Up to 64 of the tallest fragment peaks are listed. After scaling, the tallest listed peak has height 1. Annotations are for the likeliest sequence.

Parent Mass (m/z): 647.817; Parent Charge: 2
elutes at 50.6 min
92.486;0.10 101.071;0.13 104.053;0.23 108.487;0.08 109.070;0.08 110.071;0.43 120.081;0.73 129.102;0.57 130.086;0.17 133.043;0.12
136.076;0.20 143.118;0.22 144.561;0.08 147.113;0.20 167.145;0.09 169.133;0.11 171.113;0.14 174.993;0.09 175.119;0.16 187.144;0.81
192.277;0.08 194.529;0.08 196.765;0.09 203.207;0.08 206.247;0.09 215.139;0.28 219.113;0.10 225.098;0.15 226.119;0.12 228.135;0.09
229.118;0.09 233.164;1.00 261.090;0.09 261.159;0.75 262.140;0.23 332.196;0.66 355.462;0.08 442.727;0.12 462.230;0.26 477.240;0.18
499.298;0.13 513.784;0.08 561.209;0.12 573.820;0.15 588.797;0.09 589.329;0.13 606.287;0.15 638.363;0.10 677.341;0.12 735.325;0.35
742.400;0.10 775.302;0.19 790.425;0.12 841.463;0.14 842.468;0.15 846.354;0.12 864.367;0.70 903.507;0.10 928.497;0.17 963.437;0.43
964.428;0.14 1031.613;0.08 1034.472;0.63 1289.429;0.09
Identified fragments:
  175.119 y1 +R
  477.240 y4 +SNT
  606.287 y5 +E
  735.325 y6 +E
  864.367 y7 +E
  963.437 y8 +V
  1034.472 y9 +A
  261.159 b2 +LF
  332.196 b3 +A
  846.354 y7-H2O
  233.164 a2
  143.118 internal AV-CO
  171.113 internal AV
  219.113 internal FA
  229.118 internal VE
  120.081 imm F
Candidate: LFAVEEESNTR, probability 99%
Formula: C55H87N15O21 | Intensity explained: 46% | Bond coverage: 7 of 10 | Precursor neutral mass: 1293.619 Da | Order not shown by the fragments: L1-F2, S8-T10

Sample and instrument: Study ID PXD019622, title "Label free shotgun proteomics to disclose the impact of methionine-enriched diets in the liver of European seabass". The sample is from Dicentrarchus labrax. Experimental condition: material: liver; time: 85 days of feeding. Digestion was done with trypsin. The measurements were made on Q Exactive.